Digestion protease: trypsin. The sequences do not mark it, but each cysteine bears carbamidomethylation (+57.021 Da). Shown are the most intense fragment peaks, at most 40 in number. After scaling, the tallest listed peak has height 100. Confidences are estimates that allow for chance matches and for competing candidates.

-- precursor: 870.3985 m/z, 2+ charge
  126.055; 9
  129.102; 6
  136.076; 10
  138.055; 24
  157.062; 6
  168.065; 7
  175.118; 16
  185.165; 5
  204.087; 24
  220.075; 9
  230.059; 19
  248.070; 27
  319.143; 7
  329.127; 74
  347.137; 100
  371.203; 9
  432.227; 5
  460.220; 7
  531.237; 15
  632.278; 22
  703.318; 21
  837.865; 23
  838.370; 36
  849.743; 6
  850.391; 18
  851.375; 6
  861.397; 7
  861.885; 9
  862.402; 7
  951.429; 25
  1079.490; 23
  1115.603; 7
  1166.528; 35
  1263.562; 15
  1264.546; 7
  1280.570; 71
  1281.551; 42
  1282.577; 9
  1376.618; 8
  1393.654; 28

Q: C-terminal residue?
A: K = lysine.

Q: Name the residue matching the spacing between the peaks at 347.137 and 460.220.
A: Subtraction gives 113.083, which matches the residue mass of leucine or isoleucine (L/I) (113.084).

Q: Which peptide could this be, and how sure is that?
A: CSVINSQTFATCHSK - 0.99

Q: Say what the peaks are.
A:
mz,ion
129.10,y1-H2O
220.08,a2
230.06,b2-H2O
248.07,b2
319.14,a3
329.13,b3-H2O
347.14,b3
371.20,y3
432.23,a4
460.22,b4
531.24,y4
632.28,y5
703.32,y6
850.39,y7
861.40,precursor-H2O++
861.89,precursor-NH3++
951.43,y8
1079.49,y9
1166.53,y10
1263.56,y11-NH3
1280.57,y11
1376.62,y12-NH3
1393.65,y12

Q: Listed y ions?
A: y3, y4, y5, y6, y7, y8, y9, y10, y11 and y12.

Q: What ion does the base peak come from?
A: The peak at m/z 347.137 comes from b3, that is, the first 3 residues (CSV), charge 1+.